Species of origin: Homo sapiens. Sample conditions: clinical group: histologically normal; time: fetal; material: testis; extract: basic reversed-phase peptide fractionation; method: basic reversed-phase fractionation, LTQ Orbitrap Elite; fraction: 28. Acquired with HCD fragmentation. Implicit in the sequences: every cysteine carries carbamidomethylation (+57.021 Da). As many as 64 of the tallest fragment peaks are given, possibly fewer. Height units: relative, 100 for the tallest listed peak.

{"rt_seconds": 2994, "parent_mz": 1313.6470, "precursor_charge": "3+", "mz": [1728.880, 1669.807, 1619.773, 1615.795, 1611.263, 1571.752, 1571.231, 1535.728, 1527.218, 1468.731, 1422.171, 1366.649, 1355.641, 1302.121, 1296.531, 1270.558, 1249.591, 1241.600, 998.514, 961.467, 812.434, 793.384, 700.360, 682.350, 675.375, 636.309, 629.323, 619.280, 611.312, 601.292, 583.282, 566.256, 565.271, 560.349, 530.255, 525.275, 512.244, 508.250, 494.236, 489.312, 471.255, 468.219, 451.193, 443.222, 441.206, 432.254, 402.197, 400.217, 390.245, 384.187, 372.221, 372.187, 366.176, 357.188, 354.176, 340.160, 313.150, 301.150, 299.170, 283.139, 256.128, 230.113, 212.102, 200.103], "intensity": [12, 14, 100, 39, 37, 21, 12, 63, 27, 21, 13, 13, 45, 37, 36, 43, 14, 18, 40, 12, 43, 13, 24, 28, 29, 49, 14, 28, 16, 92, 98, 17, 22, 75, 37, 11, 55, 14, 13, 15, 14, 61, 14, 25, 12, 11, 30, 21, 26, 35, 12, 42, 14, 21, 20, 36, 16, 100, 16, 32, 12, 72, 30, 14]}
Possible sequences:
1. SAAATQAVPAPNQQPEVFCNQIFINNEWHDAVSRK with an M+1 precursor: high
Modified residues: only the fixed ones; Matched intensity: 78%; Bonds covered: 19 of 34; From protein: Aldehyde dehydrogenase, mitochondrial (ALDH2, P05091); Organism: Homo sapiens; Precursor neutral mass: 3937.919 Da (M+1 peak); Residues the ladder does not order: S1-A3, P9-A10, P11-Q14, P15-Q21, N26-E27, S33-K35
Annotation: 200.103: internal-QA, 212.102: b3-H2O, 230.113: b3, 283.139: b4-H2O, 299.170: internal-QAV, 301.150: b4, 340.160: internal-PNQ, 354.176: internal-QQP, 372.187: internal-AATQ, 384.187: b5-H2O, 390.245: y3, 400.217: internal-TQAV, 402.197: b5, 468.219: internal-PNQQ, 489.312: y4, 508.250: internal-PAPNQ, 512.244: b6-H2O, 530.255: b6, 560.349: y5, 565.271: internal-PNQQP, 583.282: b7-H2O, 601.292: b7, 636.309: internal-PAPNQQ, 675.375: y6, 682.350: b8-H2O, 700.360: b8, 812.434: y7, 998.514: y8, 1241.600: y10, 1302.121: y21 2+, 1355.641: y11, 1468.731: y12, 1527.218: y25-NH3 2+, 1535.728: y25 2+, 1611.263: y27-NH3 2+, 1615.795: y13, 1619.773: y27 2+, 1728.880: y14